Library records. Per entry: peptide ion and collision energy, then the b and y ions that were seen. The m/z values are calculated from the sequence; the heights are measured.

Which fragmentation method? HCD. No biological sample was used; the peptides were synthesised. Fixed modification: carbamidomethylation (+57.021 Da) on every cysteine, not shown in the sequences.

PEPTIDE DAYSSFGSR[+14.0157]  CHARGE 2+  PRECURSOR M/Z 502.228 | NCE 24
187.071(22.0%) (b2),
189.135(4.0%) (y1),
276.167(2.0%) (y2),
333.188(18.0%) (y3),
350.135(18.0%) (b3),
409.196(22.0%) (y7^2),
437.167(6.0%) (b4),
480.257(23.0%) (y4),
567.289(48.0%) (y5),
654.321(100.0%) (y6),
817.384(37.0%) (y7)

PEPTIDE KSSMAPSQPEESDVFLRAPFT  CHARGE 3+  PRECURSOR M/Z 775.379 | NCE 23
120.066(24.2%) (y1),
267.134(6.1%) (y2),
364.187(48.5%) (y3),
426.242(12.1%) (y7^2),
434.207(9.1%) (b4),
435.224(30.3%) (y4),
475.777(3.0%) (y8^2),
505.244(48.5%) (b5),
522.245(9.1%) (b10^2),
586.766(12.1%) (b11^2),
591.325(48.5%) (y5),
687.796(36.4%) (b13^2),
689.329(6.1%) (b7),
704.409(45.5%) (y6),
737.330(33.3%) (b14^2),
754.375(57.6%) (y13^2),
810.864(12.1%) (b15^2),
817.387(78.8%) (b8),
851.477(81.8%) (y7),
867.406(6.1%) (b16^2),
910.447(21.2%) (y16^2),
945.457(63.6%) (b17^2),
945.965(42.4%) (y17^2),
950.546(18.2%) (y8),
980.975(100.0%) (b18^2),
1043.483(9.1%) (b10),
1065.573(15.1%) (y9),
1103.036(21.2%) (b20^2),
1152.605(12.1%) (y10),
1172.525(3.0%) (b11),
1374.584(6.1%) (b13)

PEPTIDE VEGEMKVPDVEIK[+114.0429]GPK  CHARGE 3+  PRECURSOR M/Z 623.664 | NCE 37
147.113(36.0%) (y1),
229.118(30.0%) (b2),
244.166(23.0%) (y2),
286.140(11.0%) (b3),
301.187(24.0%) (y3),
543.325(41.0%) (y4),
548.803(11.0%) (y9^2),
656.409(18.0%) (y5),
674.318(15.0%) (b6),
773.386(14.0%) (b7),
785.452(20.0%) (y6),
884.520(20.0%) (y7),
999.547(12.0%) (y8),
1096.600(100.0%) (y9),
1195.668(16.0%) (y10)

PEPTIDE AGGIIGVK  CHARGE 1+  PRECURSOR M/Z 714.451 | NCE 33
147.113(45.0%) (y1),
186.087(12.0%) (b3),
246.181(12.0%) (y2),
299.171(84.0%) (b4),
303.203(100.0%) (y3),
412.255(10.0%) (b5),
416.287(78.0%) (y4),
469.277(43.0%) (b6),
529.371(6.0%) (y5),
568.345(18.0%) (b7),
586.392(11.0%) (y6),
643.414(6.0%) (y7)

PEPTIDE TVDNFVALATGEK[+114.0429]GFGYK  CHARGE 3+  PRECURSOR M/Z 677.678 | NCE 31
147.113(26.0%) (y1),
201.123(100.0%) (b2),
310.176(9.0%) (y2),
316.150(21.0%) (b3),
367.198(25.0%) (y3),
430.193(12.0%) (b4),
500.248(11.0%) (y8^2),
514.266(13.0%) (y4),
550.772(23.0%) (y9^2),
571.287(46.0%) (y5),
577.262(15.0%) (b5),
586.291(18.0%) (y10^2),
642.833(13.0%) (y11^2),
676.330(7.0%) (b6),
678.351(72.0%) (y12^2),
727.886(24.0%) (y13^2),
747.367(7.0%) (b7),
759.383(6.0%) (b14^2),
801.420(9.0%) (y14^2),
813.425(27.0%) (y6),
860.451(4.0%) (b8),
915.955(19.0%) (y16^2),
942.468(14.0%) (y7),
999.489(66.0%) (y8),
1100.537(86.0%) (y9),
1171.574(86.0%) (y10),
1284.658(33.0%) (y11),
1355.695(43.0%) (y12),
1454.764(7.0%) (y13)

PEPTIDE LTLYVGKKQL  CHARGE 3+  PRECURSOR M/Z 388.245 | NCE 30
132.102(6.0%) (y1),
215.139(100.0%) (b2),
260.160(9.0%) (y2),
287.190(5.0%) (y5^2),
328.223(2.0%) (b3),
336.724(24.0%) (y6^2),
388.255(46.0%) (y3),
418.255(80.0%) (y7^2),
452.287(3.0%) (b8^2),
474.797(37.0%) (y8^2),
491.286(2.0%) (b4),
516.350(11.0%) (y4),
525.321(39.0%) (y9^2),
573.372(97.0%) (y5),
672.440(85.0%) (y6),
835.504(82.0%) (y7)

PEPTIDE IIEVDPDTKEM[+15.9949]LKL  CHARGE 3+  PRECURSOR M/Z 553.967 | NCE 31
132.102(4.0%) (y1),
227.175(43.0%) (b2),
260.197(13.0%) (y2),
356.218(10.0%) (b3),
373.281(2.0%) (y3),
389.231(1.0%) (y6^2),
439.754(14.0%) (y7^2),
455.286(1.0%) (b4),
497.268(3.0%) (y8^2),
520.316(2.0%) (y4),
545.794(100.0%) (y9^2),
570.313(3.0%) (b5),
603.308(27.0%) (y10^2),
649.359(5.0%) (y5),
652.842(21.0%) (y11^2),
717.363(77.0%) (y12^2),
773.905(27.0%) (y13^2),
777.454(3.0%) (y6),
878.502(6.0%) (y7),
993.529(3.0%) (y8),
1090.581(19.0%) (y9),
1205.608(8.0%) (y10),
1304.677(2.0%) (y11)

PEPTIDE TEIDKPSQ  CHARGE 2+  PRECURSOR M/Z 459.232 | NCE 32
147.076(15.0%) (y1),
231.098(63.0%) (b2),
234.108(16.0%) (y2),
331.161(100.0%) (y3),
459.256(24.0%) (y4),
574.283(39.0%) (y5),
687.367(62.0%) (y6),
816.410(6.0%) (y7)

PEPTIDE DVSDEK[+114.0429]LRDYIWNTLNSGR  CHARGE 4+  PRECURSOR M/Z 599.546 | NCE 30
175.119(4.0%) (y1),
215.103(23.0%) (b2),
232.140(2.0%) (y2),
273.653(2.0%) (y5^2),
302.135(4.0%) (b3),
319.172(10.0%) (y3),
324.177(1.0%) (y6^2),
381.199(1.0%) (y7^2),
417.162(2.0%) (b4),
433.215(100.0%) (y4),
474.238(1.0%) (y8^2),
529.267(2.0%) (b8^2),
546.204(2.0%) (b5),
546.299(33.0%) (y5),
647.347(23.0%) (y6),
668.312(6.0%) (b10^2),
693.004(3.0%) (b16^3),
722.015(12.0%) (b17^3),
724.854(12.0%) (b11^2),
761.390(17.0%) (y7),
817.894(9.0%) (b12^2),
874.916(8.0%) (b13^2),
925.439(6.0%) (b14^2),
947.469(3.0%) (y8),
1335.618(1.0%) (b10),
1448.702(3.0%) (b11)

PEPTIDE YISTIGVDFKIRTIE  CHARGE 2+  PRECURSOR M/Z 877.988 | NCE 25
148.060(5.0%) (y1),
277.155(27.0%) (b2),
364.187(8.0%) (b3),
465.234(18.0%) (b4),
518.293(20.0%) (y4),
578.318(10.0%) (b5),
589.332(12.0%) (y10^2),
631.377(14.0%) (y5),
635.340(3.0%) (b6),
645.874(11.0%) (y11^2),
696.398(15.0%) (y12^2),
697.396(10.0%) (b12^2),
734.408(5.0%) (b7),
739.914(100.0%) (y13^2),
747.919(8.0%) (b13^2),
759.472(10.0%) (y6),
796.456(8.0%) (y14^2),
804.461(49.0%) (b14^2),
849.435(8.0%) (b8),
906.541(30.0%) (y7),
1021.568(41.0%) (y8),
1120.636(14.0%) (y9),
1124.599(3.0%) (b10),
1177.658(100.0%) (y10),
1237.683(8.0%) (b11),
1290.742(18.0%) (y11),
1391.789(6.0%) (y12),
1478.821(22.0%) (y13)

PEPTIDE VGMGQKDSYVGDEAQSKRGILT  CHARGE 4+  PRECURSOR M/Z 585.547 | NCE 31
120.066(4.0%) (y1),
157.097(12.0%) (b2),
233.150(4.0%) (y2),
288.138(1.0%) (b3),
358.673(2.0%) (b7^2),
402.189(1.0%) (b8^2),
451.775(1.0%) (y8^2),
458.584(4.0%) (y13^3),
473.218(2.0%) (b5),
483.721(2.0%) (b9^2),
487.293(7.0%) (y9^2),
551.814(16.0%) (y10^2),
559.356(3.0%) (y5),
601.313(1.0%) (b6),
609.328(9.0%) (y11^2),
622.990(5.0%) (y17^3),
637.839(100.0%) (y12^2),
665.676(1.0%) (y18^3),
684.683(23.0%) (y19^3),
687.373(40.0%) (y13^2),
716.340(2.0%) (b7),
728.364(25.0%) (y20^3),
747.371(82.0%) (y21^3),
768.904(6.0%) (y14^2),
774.483(6.0%) (y7),
803.372(9.0%) (b8),
812.420(5.0%) (y15^2),
869.934(8.0%) (y16^2),
902.542(3.0%) (y8),
933.981(6.0%) (y17^2),
966.435(15.0%) (b9),
973.579(2.0%) (y9),
1026.521(2.0%) (y19^2),
1274.670(1.0%) (y12)

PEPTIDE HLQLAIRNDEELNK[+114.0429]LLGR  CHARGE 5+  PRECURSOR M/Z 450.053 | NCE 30
173.116(1.0%) (y3^2),
175.119(16.0%) (y1),
190.108(1.0%) (b3^2),
232.140(58.0%) (y2),
246.650(1.0%) (b4^2),
251.150(46.0%) (b2),
282.169(2.0%) (b5^2),
345.224(100.0%) (y3),
350.727(8.0%) (y5^2),
379.209(50.0%) (b3),
407.748(8.0%) (y6^2),
416.761(2.0%) (b7^2),
458.309(65.0%) (y4),
464.290(11.0%) (y7^2),
473.783(2.0%) (b8^2),
492.293(40.0%) (b4),
531.296(26.0%) (b9^2),
561.976(4.0%) (y13^3),
563.330(8.0%) (b5),
585.655(4.0%) (y14^3),
595.817(31.0%) (b10^2),
596.983(9.0%) (b14^3),
623.350(2.0%) (y15^3),
660.339(42.0%) (b11^2),
700.446(18.0%) (y5),
716.881(7.0%) (b12^2),
773.902(11.0%) (b13^2),
814.489(19.0%) (y6),
927.573(2.0%) (y7)

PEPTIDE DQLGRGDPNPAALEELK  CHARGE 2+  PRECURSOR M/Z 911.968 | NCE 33
147.113(30.0%) (y1),
244.093(16.0%) (b2),
260.197(30.0%) (y2),
357.177(3.0%) (b3),
389.239(12.0%) (y3),
477.225(15.0%) (b9^2),
518.282(17.0%) (y4),
525.752(21.0%) (b10^2),
561.270(36.0%) (b11^2),
570.299(5.0%) (b5),
596.789(40.0%) (b12^2),
627.321(16.0%) (b6),
631.366(16.0%) (y5),
653.331(9.0%) (b13^2),
702.403(13.0%) (y6),
717.852(3.0%) (b14^2),
742.348(100.0%) (b7),
773.440(3.0%) (y7),
782.374(2.0%) (b15^2),
790.426(2.0%) (y15^2),
839.401(4.0%) (b8),
854.455(11.0%) (y16^2),
870.493(15.0%) (y8),
953.444(64.0%) (b9),
1050.496(2.0%) (b10),
1081.589(20.0%) (y10),
1121.533(17.0%) (b11),
1192.571(33.0%) (b12),
1305.655(11.0%) (b13),
1434.697(15.0%) (b14),
1563.740(16.0%) (b15),
1676.824(5.0%) (b16)

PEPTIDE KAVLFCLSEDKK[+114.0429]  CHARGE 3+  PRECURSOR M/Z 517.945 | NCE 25
195.129(8.0%) (y2^2),
200.139(1.0%) (b2),
261.156(1.0%) (y1),
280.184(4.0%) (b5^2),
299.208(4.0%) (b3),
317.164(1.0%) (y4^2),
360.199(23.0%) (b6^2),
360.680(17.0%) (y5^2),
389.251(12.0%) (y2),
412.292(16.0%) (b4),
416.741(3.0%) (b7^2),
417.222(7.0%) (y6^2),
460.257(9.0%) (b8^2),
497.237(8.0%) (y7^2),
504.278(18.0%) (y3),
559.360(36.0%) (b5),
570.771(5.0%) (y8^2),
627.313(3.0%) (y9^2),
633.320(32.0%) (y4),
676.848(2.0%) (y10^2),
712.366(4.0%) (y11^2),
719.391(69.0%) (b6),
720.352(100.0%) (y5),
832.475(17.0%) (b7),
833.436(29.0%) (y6),
919.507(3.0%) (b8),
993.467(3.0%) (y7),
1163.577(4.0%) (b10)